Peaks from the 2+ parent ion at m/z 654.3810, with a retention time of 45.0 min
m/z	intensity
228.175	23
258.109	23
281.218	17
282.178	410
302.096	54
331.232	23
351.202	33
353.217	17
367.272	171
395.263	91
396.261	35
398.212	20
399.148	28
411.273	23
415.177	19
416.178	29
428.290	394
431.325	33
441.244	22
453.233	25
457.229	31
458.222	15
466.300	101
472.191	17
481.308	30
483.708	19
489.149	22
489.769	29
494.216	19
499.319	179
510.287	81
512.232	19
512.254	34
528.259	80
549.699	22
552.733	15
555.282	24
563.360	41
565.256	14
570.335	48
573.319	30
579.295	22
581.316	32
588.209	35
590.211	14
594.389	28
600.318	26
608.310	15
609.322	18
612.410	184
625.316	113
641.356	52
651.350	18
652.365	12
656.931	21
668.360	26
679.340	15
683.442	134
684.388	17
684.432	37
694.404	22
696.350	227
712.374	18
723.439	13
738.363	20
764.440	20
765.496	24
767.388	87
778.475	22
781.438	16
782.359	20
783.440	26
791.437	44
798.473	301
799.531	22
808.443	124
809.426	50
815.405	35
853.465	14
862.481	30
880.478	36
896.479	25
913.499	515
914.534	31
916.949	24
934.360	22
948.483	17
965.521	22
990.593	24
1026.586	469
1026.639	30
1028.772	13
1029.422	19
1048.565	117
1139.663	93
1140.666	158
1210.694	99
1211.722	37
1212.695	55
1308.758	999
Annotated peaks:
913.499  y9
1026.586  y10
282.178  b3
428.290  y4
798.473  y8
696.350  b7
612.410  y6
499.319  y5
367.272  a4
683.442  y7
1048.565  b11
625.316  b6
1210.694  y12
1139.663  y11
395.263  b4
510.287  b5
302.096  int(DDA)
809.426  b8
570.335  y11²⁺
791.437  b8-H2O
880.478  b9
457.229  int(LLDD)
862.481  b9-H2O
668.360  a7
896.479  y9-NH3
331.232  y3
415.177  int(LDDA)
353.217  int(AIAP)
781.438  y8-NH3
Sequence: PALLDDAIAPALK
Chance of being right: 99%
Alternative assignments: none in contention
PTMs: none
Monoisotopic mass: 1306.7497 Da
Mass error: -1.7 ppm
Matched intensity: 56%
Cleavages seen: 11 of 12
Measured neutral mass: 1306.747 Da

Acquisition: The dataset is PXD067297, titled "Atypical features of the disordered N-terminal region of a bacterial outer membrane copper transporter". This sample is of Caulobacter vibrioides NA1000 origin. The peptides come from proteins digested with trypsin. The mass spectrometer was timsTOF Pro.